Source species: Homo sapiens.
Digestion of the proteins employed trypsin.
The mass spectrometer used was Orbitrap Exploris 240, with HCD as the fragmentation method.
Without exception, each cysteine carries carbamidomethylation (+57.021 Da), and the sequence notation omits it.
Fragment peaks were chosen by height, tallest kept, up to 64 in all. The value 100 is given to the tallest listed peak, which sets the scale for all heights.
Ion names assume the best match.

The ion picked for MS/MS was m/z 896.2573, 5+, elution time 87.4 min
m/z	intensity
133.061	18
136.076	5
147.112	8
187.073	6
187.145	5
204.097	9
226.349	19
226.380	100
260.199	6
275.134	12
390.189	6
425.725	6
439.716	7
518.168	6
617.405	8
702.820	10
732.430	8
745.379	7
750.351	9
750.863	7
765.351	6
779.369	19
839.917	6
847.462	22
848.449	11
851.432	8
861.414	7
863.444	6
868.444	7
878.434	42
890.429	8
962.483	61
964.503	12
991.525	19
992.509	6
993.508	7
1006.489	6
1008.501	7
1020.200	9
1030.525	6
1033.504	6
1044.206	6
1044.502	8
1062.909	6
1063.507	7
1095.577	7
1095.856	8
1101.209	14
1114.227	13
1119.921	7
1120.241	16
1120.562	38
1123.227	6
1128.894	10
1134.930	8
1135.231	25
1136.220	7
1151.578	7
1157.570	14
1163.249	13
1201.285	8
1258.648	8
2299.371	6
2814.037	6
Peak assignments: 147.11 (y1), 187.15 (y3++), 260.20 (y2), 390.19 (b7++), 439.72 (b8++), 617.41 (y5), 732.43 (y6), 779.37 (b7), 847.46 (y7), 861.41 (b8-NH3), 878.43 (b8), 962.48 (y8), 991.53 (b9), 1120.56 (b10)
Interpretation: LGEHNIDVLEGNEQFINAAKIITHPNFNGNTLDN(deam)DIMLIK picked at isotope +1 (confidence 55%); or LGEHNIDVLEGNEQFINAAKIITHPNFN(deam)GNTLDN(deam)DIMLIK (confidence 15%); or LGEHNIDVLEGNEQFIN(deam)AAKIITHPNFNGNTLDN(deam)DIMLIK (confidence 5%); or LGEHNIDVLEGN(deam)EQFINAAKIITHPNFNGNTLDN(deam)DIMLIK (confidence 5%); or anything else (confidence 20%)
Precursor neutral mass: 4476.250 Da (M+1 peak)